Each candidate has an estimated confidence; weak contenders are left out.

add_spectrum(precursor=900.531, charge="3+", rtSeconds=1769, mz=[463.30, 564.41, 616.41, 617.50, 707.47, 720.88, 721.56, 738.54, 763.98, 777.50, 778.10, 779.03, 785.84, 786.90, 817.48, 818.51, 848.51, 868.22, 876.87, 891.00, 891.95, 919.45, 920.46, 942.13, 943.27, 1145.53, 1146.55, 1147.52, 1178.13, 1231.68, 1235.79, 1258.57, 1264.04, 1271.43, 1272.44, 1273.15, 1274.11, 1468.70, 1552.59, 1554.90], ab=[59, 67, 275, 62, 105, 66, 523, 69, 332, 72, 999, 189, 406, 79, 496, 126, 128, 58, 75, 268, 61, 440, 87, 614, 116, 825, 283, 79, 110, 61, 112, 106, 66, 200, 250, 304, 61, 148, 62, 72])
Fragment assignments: 463.30 [y2], 919.45 [y6], 1145.53 [y8], 1258.57 [y9], 1468.70 [y11], 942.13 [y13++], 1178.13 [y15++], 785.84 [y15+++], 817.48 [b3], 1231.68 [b5], 616.41 [b5++], 721.56 [b7++], 1554.90 [b8], 778.10 [b8++], 891.00 [b10++], 818.51 [b3 13C], 920.46 [y6 13C], 1146.55 [y8 13C]
Leading candidate: [+229.1629]-DK[+229.1629]DGK[+229.1629]PLLPEPEETSK[+229.1629]
How sure: confident
Modifications: a TMT 6/10/11-plex tag on the N-terminus, a TMT 6/10/11-plex tag on K2, a TMT 6/10/11-plex tag on K5 and a TMT 6/10/11-plex tag on K16; Calculated monoisotopic mass: 2698.5564 Da; Explained intensity: 69%; Backbone bonds with an ion: 7 of 15; From protein: Calpastatin (Cast, P51125); Organism: Mus musculus; Precursor neutral mass: 2698.571 Da; Residues the ladder does not order: K2-D3, G4-K5, P6-L7, P9-E10, P11-T14, S15-K16

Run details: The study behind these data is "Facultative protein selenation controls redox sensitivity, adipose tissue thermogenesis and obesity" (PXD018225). Organism(s): Mus musculus. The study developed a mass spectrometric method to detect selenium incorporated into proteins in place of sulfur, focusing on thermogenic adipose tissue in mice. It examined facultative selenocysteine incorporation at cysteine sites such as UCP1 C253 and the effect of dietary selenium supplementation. Protease for the digest: trypsin. The mass spectrometer used was LTQ Orbitrap Velos, with CID as the fragmentation method. Fragment tolerance: 0.5 m/z.